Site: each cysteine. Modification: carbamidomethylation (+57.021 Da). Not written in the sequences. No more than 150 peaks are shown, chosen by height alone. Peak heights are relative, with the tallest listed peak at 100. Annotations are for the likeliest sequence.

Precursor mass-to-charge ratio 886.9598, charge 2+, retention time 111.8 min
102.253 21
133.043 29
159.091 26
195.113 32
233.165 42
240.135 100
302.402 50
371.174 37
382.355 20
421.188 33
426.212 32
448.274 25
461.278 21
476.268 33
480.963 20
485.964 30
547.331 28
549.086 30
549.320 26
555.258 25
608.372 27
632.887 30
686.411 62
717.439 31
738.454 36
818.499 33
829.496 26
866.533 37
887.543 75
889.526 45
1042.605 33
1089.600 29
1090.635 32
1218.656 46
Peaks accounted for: y4 = 448.274 | y8 = 818.499 | y9 = 889.526 | y11 = 1089.600 | y12 = 1218.656 | b2 = 240.135 | b3 = 426.212 | b4 = 555.258 | Imm-W = 159.091
Interpretation: [+26.0157]-VNWEEEAASGLLTSLK 40%
Neutral mass: 1771.905 Da

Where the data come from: The origin of the sample is Homo sapiens. Recorded for this sample: material: synovial fluid; clinical group: knee osteoarthritis. Digest: trypsin. The peptide ions were fragmented by HCD; the mass spectrometer was Q Exactive HF-X.